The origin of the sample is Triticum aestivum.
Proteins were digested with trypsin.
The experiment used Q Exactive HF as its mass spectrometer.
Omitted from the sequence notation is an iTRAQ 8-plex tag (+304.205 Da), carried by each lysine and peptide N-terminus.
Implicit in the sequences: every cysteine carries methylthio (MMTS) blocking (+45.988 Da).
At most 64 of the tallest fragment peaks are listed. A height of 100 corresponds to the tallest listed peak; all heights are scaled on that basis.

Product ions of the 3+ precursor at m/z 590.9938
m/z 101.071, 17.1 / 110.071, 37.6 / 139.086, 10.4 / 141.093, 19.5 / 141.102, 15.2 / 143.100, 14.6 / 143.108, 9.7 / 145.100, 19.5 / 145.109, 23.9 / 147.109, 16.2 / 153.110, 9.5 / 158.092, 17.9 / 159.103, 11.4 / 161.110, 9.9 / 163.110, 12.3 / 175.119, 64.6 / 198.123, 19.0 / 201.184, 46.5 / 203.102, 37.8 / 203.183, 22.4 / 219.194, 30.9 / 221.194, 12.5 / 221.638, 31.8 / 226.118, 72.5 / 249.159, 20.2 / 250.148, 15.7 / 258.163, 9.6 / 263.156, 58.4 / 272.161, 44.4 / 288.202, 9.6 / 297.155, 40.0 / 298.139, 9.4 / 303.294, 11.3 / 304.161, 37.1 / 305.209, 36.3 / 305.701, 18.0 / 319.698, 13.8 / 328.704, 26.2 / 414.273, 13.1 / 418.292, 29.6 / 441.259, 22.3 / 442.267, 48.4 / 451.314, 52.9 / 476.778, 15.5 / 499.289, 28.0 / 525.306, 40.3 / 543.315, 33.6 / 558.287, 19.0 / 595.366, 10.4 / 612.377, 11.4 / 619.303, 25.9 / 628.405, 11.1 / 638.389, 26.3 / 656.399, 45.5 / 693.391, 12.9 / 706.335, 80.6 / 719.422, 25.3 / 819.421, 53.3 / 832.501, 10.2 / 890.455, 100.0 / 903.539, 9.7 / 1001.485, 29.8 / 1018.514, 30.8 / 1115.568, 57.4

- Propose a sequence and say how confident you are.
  {"HTLPQALSSVEER": 0.99}

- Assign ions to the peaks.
  175.119 is y1, 304.161 is y2, 619.303 is y5, 706.335 is y6, 819.421 is y7, 890.455 is y8, 1018.514 is y9, 1115.568 is y10, 558.287 is y10(2+), 442.267 is b1, 221.638 is b1(2+), 543.315 is b2, 272.161 is b2(2+), 656.399 is b3, 328.704 is b3(2+), 441.259 is b5(2+), 476.778 is b6(2+), 158.092 is y1-17, 1001.485 is y9-17, 525.306 is b2-18, 263.156 is b2-18(2+), 638.389 is b3-18, 319.698 is b3-18(2+), 414.273 is a1, 628.405 is a3, 198.123 is int. PQ-28, 226.118 is int. PQ, 297.155 is int. PQA, 101.071 is Q immonium, 110.071 is H immonium, 305.209 is intact tag

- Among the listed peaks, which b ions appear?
  b1, b2, b3, b5 and b6.